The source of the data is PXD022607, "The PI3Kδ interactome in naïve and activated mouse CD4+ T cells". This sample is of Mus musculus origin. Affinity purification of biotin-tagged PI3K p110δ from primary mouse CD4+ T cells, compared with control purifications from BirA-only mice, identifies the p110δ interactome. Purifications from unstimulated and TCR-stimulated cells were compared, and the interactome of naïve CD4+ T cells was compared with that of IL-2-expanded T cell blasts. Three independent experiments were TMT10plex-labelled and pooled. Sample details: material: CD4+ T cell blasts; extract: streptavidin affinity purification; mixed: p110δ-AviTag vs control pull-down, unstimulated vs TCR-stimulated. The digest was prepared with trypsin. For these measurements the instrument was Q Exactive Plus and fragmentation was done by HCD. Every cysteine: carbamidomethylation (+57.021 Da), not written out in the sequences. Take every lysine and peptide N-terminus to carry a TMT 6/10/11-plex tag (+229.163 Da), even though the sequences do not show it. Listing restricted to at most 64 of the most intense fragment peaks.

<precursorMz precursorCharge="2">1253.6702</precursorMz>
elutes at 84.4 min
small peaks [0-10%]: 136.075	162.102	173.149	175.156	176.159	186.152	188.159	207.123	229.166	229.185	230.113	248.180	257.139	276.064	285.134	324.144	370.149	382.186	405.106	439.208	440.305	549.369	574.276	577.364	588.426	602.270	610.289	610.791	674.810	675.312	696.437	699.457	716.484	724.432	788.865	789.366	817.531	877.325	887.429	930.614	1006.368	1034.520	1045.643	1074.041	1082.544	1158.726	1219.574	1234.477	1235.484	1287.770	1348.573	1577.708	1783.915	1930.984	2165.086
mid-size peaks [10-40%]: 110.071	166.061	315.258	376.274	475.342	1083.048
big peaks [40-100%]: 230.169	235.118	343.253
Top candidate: IPHFGYCDEIDLTQLVK [99%]
Modified residues: only the fixed ones
Formula: C109[13C]8H182N24[15N]2O32S
Calculated mass: 2505.3343 Da
Precursor error: -3.4 ppm
Explained intensity: 83%
Backbone bonds with an ion: 13 of 16
Source protein: Lipoamide acyltransferase component of branched-chain alpha-keto acid dehydrogenase complex, mitochondrial (Dbt, P53395)
Residues: 273-289
Organism: Mus musculus
Measured neutral mass: 2505.326 Da
Order taken from the database: G5-D8
Annotated peaks:
mz,ion
376.274,y(1)
475.342,y(2)
588.426,y(3)
716.484,y(4)
817.531,y(5)
930.614,y(6)
1045.643,y(7)
1158.726,y(8)
1287.770,y(9)
1082.544,y(16)^2
343.253,b(1)
440.305,b(2)
577.364,b(3)
724.432,b(4)
1219.574,b(8)
610.289,b(8)^2
674.810,b(9)^2
788.865,b(11)^2
699.457,y(4)-NH3
1074.041,y(16)-NH3^2
315.258,a(1)
549.369,a(3)
696.437,a(4)
207.123,PH-CO internal
230.113,TQ internal
235.118,PH internal
257.139,HF-CO internal
276.064,CD internal
285.134,HF internal
382.186,PHF internal
405.106,CDE internal
439.208,PHFG internal
602.270,PHFGY internal
110.071,H immonium
136.075,Y immonium
230.169,whole tag
610.791,b(8)^2 isotope
675.312,b(9)^2 isotope
789.366,b(11)^2 isotope